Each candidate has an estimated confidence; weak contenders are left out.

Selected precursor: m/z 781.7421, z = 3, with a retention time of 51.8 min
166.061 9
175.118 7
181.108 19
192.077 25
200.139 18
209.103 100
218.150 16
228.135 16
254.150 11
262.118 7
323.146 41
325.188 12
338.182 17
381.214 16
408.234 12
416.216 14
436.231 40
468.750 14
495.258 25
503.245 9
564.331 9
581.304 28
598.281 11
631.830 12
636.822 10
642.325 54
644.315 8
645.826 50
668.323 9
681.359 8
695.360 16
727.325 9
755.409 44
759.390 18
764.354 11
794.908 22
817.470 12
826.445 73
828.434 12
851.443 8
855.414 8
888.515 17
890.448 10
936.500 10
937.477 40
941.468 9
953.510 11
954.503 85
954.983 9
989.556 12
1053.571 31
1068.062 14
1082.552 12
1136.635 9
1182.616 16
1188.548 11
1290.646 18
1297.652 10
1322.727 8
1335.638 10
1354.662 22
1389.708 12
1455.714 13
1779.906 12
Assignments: 181.108 is a2, 200.139 is y2-H2O, 209.103 is b2, 218.150 is y2, 228.135 is internal-NI, 254.150 is internal-PGV, 262.118 is internal-FN, 323.146 is b3, 325.188 is internal-PGVA, 381.214 is y3, 408.234 is a4, 436.231 is b4, 495.258 is y4, 564.331 is b5, 581.304 is b12^2, 636.822 is b13-H2O^2, 642.325 is y5, 645.826 is b13^2, 695.360 is b14^2, 755.409 is y6, 759.390 is b15^2, 794.908 is b16^2, 817.470 is b8, 826.445 is y7, 851.443 is b17^2, 890.448 is y17^2, 937.477 is y8-NH3, 954.503 is y8, 989.556 is b10, 1053.571 is y9, 1068.062 is y20^2, 1182.616 is y10, 1290.646 is b13, 1297.652 is y11, 1354.662 is y12, 1389.708 is b14, 1455.714 is y13, 1779.906 is y17
Proposed peptide: AHNIKPGVATGDEVQAIFNYAK (prob. 0.99)
Mods: none
Calculated monoisotopic mass: 2342.2019 Da
Measured neutral mass: 2342.204 Da
Stretches of unproven order: A1-H2, P6-V8, A21-K22

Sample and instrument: In terms of species, the sample is from Maribacter sp. MAR_2009_72. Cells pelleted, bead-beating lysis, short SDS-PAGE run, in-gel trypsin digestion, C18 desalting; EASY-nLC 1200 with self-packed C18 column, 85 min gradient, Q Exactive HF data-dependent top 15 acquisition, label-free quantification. Experimental condition: strain: MAR_2009_72 (DSM 29384); material: cells; medium: HaHa_100V with 0.3 g/L casamino acids; treatment: galactose; dose: 2 g/L; time: harvest at OD600 0.25. Protein cleavage by trypsin. Which instrument and fragmentation? Q Exactive HF and HCD.